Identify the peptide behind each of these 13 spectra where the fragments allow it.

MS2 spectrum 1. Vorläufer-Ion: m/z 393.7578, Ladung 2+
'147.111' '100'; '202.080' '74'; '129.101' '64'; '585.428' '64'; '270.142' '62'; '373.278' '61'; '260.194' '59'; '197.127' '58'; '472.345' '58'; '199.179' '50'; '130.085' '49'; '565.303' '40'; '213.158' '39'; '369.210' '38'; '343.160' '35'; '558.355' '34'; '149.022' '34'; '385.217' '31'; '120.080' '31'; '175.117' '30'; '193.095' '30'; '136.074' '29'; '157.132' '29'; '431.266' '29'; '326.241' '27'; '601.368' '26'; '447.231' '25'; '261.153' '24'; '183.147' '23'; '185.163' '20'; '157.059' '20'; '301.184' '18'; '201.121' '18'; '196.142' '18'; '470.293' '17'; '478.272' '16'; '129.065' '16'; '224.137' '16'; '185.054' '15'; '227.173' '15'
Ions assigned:
mz,ion
147.111,y(1)
260.194,y(2)
373.278,y(3)
472.345,y(4)
585.428,y(5)
202.080,b(2)
129.101,y(1)-H2O
130.085,y(1)-NH3
185.054,b(2)-NH3
326.241,internal-IVI
Possible sequences:
1. SNIVIIK: probable, 95%
Modified residues: none; Precursor mass error: -0.1 ppm

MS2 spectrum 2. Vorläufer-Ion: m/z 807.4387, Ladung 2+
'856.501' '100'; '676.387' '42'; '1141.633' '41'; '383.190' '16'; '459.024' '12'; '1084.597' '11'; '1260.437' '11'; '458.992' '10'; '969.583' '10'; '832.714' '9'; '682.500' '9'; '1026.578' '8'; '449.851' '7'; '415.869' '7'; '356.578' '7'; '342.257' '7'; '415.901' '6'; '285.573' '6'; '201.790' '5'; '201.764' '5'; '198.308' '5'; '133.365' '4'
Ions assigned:
mz,ion
856.501,y(7)
969.583,y(8)
1141.633,y(10)
676.387,y(12)^2+
383.190,internal-PLGD
Possible sequences:
1. DFPLGDLPMIQVLR: probable, 90%
Modified residues: none; Precursor mass error: -1.1 ppm

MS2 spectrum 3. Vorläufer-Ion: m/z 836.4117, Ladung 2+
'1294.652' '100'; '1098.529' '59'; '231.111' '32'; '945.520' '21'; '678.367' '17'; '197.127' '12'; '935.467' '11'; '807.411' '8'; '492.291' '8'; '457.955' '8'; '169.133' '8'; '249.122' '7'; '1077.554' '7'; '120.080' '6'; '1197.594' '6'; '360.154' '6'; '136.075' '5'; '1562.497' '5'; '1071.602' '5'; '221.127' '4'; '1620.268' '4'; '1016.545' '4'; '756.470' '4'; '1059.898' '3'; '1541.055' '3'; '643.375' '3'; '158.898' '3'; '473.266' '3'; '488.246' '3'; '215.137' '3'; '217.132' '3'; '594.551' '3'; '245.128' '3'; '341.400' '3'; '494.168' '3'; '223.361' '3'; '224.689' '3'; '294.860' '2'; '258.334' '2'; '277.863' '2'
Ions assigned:
mz,ion
492.291,y(4)
678.367,y(5)
807.411,y(6)
935.467,y(7)
1098.529,y(8)
1197.594,y(9)
1294.652,y(10)
249.122,b(2)
231.111,b(2)-H2O
360.154,b(3)-H2O
221.127,a(2)
169.133,internal-PV-CO
197.127,internal-PV
488.246,internal-PVYQ
120.080,imm F
136.075,imm Y
Possible sequences:
1. FTEPVYQEWGFLR: confident, 99%
Modified residues: none; Precursor mass error: -0.3 ppm

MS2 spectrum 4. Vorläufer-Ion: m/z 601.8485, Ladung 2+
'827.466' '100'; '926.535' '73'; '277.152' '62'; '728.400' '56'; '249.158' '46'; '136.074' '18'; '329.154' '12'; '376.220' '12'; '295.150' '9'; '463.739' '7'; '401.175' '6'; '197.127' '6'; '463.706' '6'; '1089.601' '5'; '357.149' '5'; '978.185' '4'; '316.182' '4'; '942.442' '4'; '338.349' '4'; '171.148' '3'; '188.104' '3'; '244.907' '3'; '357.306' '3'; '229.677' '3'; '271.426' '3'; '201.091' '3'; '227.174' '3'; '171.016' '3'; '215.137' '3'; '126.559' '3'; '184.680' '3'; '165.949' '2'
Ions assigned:
mz,ion
728.400,y(6)
827.466,y(7)
926.535,y(8)
1089.601,y(9)
277.152,b(2)
376.220,b(3)
249.158,a(2)
136.074,imm Y
Possible sequences:
1. LYVVQTRPQV: probable, 90%
Modified residues: none; Precursor mass error: +0.4 ppm

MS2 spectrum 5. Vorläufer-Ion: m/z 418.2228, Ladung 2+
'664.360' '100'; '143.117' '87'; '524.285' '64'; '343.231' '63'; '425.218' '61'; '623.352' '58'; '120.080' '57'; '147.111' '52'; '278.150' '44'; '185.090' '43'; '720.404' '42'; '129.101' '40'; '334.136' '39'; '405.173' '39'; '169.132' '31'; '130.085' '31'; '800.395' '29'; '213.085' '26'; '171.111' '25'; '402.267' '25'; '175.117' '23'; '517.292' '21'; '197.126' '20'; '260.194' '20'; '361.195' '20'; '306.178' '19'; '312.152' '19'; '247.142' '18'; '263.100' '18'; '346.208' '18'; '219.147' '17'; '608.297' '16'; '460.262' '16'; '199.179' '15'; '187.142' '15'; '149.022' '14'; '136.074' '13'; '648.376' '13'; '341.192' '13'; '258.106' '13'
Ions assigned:
mz,ion
147.111,y(1)
278.150,y(2)
425.218,y(3)
524.285,y(4)
623.352,y(5)
720.404,y(6)
213.085,b(2)
312.152,b(3)
129.101,y(1)-H2O
130.085,y(1)-NH3
185.090,a(2)
346.208,internal-VVF
120.080,imm F
Possible sequences:
1. DPVVFMK: confident, 99%
Modified residues: none; Precursor mass error: +0.1 ppm

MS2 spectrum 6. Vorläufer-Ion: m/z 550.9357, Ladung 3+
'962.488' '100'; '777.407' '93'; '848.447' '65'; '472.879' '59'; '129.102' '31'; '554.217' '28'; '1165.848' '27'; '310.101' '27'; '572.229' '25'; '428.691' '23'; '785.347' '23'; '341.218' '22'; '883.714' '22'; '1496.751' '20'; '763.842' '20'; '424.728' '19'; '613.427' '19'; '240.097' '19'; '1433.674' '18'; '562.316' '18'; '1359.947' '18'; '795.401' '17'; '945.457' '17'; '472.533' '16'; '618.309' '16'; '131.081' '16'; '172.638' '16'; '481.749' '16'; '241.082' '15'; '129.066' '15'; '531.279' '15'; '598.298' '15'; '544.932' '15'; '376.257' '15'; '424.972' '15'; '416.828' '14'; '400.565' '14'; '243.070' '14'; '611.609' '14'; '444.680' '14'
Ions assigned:
mz,ion
376.257,y(3)
562.316,y(5)
777.407,y(7)
848.447,y(8)
424.728,y(8)^2+
962.488,y(9)
481.749,y(9)^2+
531.279,y(10)^2+
618.309,y(12)^2+
129.102,y(1)-H2O
945.457,y(9)-NH3
240.097,b(2)-H2O
241.082,b(2)-NH3
572.229,b(6)-H2O
785.347,b(8)-H2O
544.932,prec-H2O^3+
Possible sequences:
1. QESASSVNANTDATKK: probable, 90%
Modified residues: none; Precursor mass error: -0.2 ppm

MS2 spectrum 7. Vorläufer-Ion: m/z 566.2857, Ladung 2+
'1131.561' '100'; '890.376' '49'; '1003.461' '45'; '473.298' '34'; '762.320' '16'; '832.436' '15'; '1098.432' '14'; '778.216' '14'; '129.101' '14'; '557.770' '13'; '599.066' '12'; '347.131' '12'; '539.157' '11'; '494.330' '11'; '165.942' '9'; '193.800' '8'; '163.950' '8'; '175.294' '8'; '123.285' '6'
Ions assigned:
mz,ion
762.320,y(6)
890.376,y(7)
1003.461,y(8)
557.770,prec-NH3^2+
1131.561,prec
Possible sequences:
1. KLQEEEEAR: probable, 90%
Modified residues: none; Precursor mass error: +0.1 ppm

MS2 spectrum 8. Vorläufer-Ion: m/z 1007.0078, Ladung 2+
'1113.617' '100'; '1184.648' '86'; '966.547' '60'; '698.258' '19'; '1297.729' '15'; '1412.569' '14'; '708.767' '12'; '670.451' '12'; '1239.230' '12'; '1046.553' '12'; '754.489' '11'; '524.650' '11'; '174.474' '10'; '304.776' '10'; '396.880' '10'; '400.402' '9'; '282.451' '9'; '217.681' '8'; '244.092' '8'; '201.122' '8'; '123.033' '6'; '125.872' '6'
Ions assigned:
mz,ion
966.547,y(8)
1113.617,y(9)
1184.648,y(10)
1297.729,y(11)
698.258,b(6)-H2O
201.122,a(2)
244.092,internal-EN
Possible sequences:
1. EVENEDLAFTLETIVYK: probable, 90%
Modified residues: none; Precursor mass error: +1.0 ppm

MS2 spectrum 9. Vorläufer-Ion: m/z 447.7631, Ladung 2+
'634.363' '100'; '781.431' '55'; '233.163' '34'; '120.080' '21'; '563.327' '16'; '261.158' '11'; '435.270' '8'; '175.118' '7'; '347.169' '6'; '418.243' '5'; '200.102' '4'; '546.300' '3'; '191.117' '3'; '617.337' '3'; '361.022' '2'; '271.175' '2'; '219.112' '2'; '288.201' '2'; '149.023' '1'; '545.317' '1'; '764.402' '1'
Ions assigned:
mz,ion
175.118,y(1)
288.201,y(2)
435.270,y(3)
563.327,y(4)
634.363,y(5)
781.431,y(6)
261.158,b(2)
271.175,y(2)-NH3
418.243,y(3)-NH3
545.317,y(4)-H2O
546.300,y(4)-NH3
617.337,y(5)-NH3
764.402,y(6)-NH3
233.163,a(2)
191.117,internal-FA-CO
200.102,internal-AQ
219.112,internal-FA
347.169,internal-FAQ
120.080,imm F
Possible sequences:
1. IFAQFLR: confident, 99%
Modified residues: none; Precursor mass error: -0.8 ppm

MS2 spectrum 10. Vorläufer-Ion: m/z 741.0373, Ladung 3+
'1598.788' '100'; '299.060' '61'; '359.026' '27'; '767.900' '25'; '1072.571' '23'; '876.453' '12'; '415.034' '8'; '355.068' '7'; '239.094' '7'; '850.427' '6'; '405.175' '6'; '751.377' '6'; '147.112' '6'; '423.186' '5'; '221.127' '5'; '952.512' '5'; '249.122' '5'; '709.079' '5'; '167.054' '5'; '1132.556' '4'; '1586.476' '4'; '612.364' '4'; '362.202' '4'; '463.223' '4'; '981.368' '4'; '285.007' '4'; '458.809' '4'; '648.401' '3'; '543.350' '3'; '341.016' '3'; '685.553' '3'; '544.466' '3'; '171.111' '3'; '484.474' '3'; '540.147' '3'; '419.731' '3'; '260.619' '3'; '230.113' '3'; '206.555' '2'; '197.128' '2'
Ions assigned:
mz,ion
147.112,y(1)
362.202,y(3)
876.453,y(7)
1072.571,y(9)
751.377,y(13)^2+
1598.788,y(14)
850.427,y(15)^2+
423.186,b(4)
405.175,b(4)-H2O
197.128,internal-PV
221.127,internal-TF-CO
249.122,internal-TF
Possible sequences:
1. SSTFVTPPQGM(ox)PVSQIWSQK: probable, 90%
Modified residues: oxidation on M11; Precursor mass error: +0.7 ppm

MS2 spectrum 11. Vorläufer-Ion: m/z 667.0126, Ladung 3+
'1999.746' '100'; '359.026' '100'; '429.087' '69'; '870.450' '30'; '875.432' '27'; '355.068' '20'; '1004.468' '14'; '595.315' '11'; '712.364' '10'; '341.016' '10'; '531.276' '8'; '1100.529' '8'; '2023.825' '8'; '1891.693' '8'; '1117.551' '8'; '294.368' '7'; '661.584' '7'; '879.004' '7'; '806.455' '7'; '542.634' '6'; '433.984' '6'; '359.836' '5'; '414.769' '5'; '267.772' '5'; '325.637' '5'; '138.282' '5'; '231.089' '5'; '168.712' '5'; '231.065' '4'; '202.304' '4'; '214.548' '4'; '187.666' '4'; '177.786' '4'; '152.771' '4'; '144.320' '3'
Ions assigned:
mz,ion
531.276,y(5)
870.450,y(8)
1100.529,y(10)
Possible sequences:
1. VVDLSGTQVETPELPADTK: possible, 60%

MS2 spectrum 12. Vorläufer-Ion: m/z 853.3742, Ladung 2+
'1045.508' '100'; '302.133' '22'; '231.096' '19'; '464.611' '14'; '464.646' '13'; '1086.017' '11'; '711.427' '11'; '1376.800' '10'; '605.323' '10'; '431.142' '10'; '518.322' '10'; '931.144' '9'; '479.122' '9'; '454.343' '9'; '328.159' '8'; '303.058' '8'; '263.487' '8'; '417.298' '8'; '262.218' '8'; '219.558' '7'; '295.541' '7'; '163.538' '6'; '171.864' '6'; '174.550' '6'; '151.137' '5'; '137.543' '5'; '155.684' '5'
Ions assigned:
mz,ion
605.323,y(7)
1045.508,y(11)
231.096,b(2)
302.133,b(3)
431.142,internal-AEDD
Possible sequences:
1. TEAEDDPEVDSVAGGSK: probable, 90%
Modified residues: none; Precursor mass error: +0.7 ppm

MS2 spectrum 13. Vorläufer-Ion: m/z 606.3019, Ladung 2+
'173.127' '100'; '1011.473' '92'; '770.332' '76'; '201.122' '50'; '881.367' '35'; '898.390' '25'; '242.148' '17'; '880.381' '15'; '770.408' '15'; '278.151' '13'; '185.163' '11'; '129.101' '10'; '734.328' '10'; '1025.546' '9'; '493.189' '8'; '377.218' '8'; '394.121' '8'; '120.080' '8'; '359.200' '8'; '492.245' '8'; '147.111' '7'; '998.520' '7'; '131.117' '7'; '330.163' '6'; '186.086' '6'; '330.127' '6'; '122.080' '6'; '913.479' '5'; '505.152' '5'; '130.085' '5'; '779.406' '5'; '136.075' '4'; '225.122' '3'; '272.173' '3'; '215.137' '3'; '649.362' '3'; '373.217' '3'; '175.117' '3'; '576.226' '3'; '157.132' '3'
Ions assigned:
mz,ion
147.111,y(1)
278.151,y(2)
377.218,y(3)
492.245,y(4)
770.332,y(6)
898.390,y(7)
1011.473,y(8)
201.122,b(2)
129.101,y(1)-H2O
130.085,y(1)-NH3
880.381,y(7)-H2O
881.367,y(7)-NH3
173.127,a(2)
242.148,internal-LQ
330.127,internal-DDV
394.121,internal-YDD
493.189,internal-YDDV
136.075,imm Y
Possible sequences:
1. TVLQYDDVMK: confident, 99%
Modified residues: none; Precursor mass error: -0.9 ppm

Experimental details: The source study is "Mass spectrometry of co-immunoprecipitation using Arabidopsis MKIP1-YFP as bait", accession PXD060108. Sample species: Arabidopsis thaliana. Co-immunoprecipitation with anti-YFP beads coupled to shotgun proteomics was used to identify proteins bound to the plastid protein MKIP1 in Arabidopsis lines expressing MKIP1-YFP, with untransformed wild-type (Col-0) plants as controls. Three independent experiments with multiple replicate plants were analysed separately. Proteins were digested with trypsin. MS/MS acquired on Q Exactive. Where isotope peaks gave a fragment's charge, it was converted to its singly charged m/z.